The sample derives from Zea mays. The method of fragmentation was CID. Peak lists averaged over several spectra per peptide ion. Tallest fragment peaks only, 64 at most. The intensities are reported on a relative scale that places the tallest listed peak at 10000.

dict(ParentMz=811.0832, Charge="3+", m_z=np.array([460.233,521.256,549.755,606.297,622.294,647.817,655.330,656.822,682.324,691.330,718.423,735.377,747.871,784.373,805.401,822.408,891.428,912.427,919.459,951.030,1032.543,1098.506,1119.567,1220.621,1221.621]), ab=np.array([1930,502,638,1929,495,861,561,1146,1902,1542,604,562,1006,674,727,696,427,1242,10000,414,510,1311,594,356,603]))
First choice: VGAEANLEQWLTSLPSLTTGESK
Estimated probability: 99%
Mods: none | Formula: C106H171N27O38 | Monoisotopic mass: 2430.2278 Da | Matched intensity: 63% | Backbone bonds with an ion: 11 of 22 | Order not fixed by the main ion series: V1-L7, T18-K23
Identified fragments: {"y6": 622.29, "y7": 735.38, "y8": 822.41, "y9": 919.46, "y9(2+)": 460.23, "y10": 1032.54, "y11": 1119.57, "y12": 1220.62, "b7": 655.33, "b8": 784.37, "b9": 912.43, "b10": 1098.51, "prec-17(3+)": 805.40}